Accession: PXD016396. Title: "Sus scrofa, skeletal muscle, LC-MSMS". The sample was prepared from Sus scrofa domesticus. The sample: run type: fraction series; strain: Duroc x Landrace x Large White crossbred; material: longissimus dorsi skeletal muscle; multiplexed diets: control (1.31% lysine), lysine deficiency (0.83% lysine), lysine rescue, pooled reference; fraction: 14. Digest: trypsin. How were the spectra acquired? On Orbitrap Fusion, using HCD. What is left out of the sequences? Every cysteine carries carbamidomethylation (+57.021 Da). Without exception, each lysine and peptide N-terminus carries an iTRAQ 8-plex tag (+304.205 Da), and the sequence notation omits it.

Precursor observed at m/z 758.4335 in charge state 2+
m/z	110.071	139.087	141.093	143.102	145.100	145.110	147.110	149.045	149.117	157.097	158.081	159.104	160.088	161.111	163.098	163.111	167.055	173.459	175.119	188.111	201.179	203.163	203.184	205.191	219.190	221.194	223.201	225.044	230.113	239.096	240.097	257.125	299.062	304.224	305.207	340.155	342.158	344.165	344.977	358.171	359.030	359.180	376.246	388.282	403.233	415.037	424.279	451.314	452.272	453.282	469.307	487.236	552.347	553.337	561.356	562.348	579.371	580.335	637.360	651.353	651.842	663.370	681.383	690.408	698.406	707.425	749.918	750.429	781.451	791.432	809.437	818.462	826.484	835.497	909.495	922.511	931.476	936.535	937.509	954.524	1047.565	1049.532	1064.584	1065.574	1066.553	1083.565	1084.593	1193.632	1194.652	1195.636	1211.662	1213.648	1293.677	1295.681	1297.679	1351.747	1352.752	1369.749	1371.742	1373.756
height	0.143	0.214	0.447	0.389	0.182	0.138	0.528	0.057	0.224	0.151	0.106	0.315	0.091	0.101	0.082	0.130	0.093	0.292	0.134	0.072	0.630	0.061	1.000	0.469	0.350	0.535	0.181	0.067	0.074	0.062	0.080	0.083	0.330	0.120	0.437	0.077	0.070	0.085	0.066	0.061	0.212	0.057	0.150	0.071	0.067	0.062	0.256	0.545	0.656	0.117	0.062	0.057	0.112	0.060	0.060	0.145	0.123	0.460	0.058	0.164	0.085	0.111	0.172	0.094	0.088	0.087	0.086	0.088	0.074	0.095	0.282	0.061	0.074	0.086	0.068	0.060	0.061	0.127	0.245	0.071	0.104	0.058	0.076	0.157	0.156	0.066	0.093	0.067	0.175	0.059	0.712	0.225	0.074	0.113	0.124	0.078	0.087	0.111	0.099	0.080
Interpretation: FQTQQQK - 0.99
Mods: only the fixed ones | Formula: C53[13C]14H110N18[15N]2O19 | Explained intensity: 27% | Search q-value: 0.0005 | Neutral mass: 1514.852 Da
Fragment matches:
- 305.207: whole tag
- 358.171: QTQ internal
- 424.279: a1
- 451.314: y1
- 452.272: b1
- 552.347: a2
- 562.348: y2-NH3
- 579.371: y2
- 580.335: b2
- 663.370: b3-H2O
- 681.383: b3
- 690.408: y3-NH3
- 707.425: y3
- 749.918: prec-NH3²⁺
- 791.432: b4-H2O
- 809.437: b4
- 818.462: y4-NH3
- 835.497: y4
- 936.535: y5
- 937.509: b5
- 1047.565: b6-H2O
- 1064.584: y6
- 1065.574: b6